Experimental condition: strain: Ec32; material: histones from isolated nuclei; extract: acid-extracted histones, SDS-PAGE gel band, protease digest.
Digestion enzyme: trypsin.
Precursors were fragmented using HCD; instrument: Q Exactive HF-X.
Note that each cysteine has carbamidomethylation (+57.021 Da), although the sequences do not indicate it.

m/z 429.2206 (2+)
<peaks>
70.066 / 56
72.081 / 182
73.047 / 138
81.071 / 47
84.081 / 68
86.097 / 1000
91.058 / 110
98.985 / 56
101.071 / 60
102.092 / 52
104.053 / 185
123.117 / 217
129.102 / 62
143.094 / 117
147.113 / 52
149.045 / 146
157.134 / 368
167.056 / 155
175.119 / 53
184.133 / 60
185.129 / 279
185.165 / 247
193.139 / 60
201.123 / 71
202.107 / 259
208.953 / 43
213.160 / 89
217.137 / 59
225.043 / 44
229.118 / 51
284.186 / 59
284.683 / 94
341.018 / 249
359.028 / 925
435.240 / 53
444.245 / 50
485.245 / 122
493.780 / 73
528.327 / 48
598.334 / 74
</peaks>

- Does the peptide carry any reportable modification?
  Modifications to report: none.

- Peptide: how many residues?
  Length: 7 residues.

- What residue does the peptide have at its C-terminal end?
  Arginine [R].

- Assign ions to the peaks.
  86.097	imm. L/I
104.053	imm. M
485.245	y3
598.334	y4
101.071	a2
175.119	y1

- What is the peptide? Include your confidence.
  GAMIFYR, 95%

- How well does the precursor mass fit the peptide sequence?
  Against the calculated m/z of 429.2205, the error is +0.1 ppm.

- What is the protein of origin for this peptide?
  Serine hydroxymethyltransferase (SHMT2, D8LUA3), residues 267 to 273.

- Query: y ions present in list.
  y1, y3 and y4.

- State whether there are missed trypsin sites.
  Missed cleavages: none.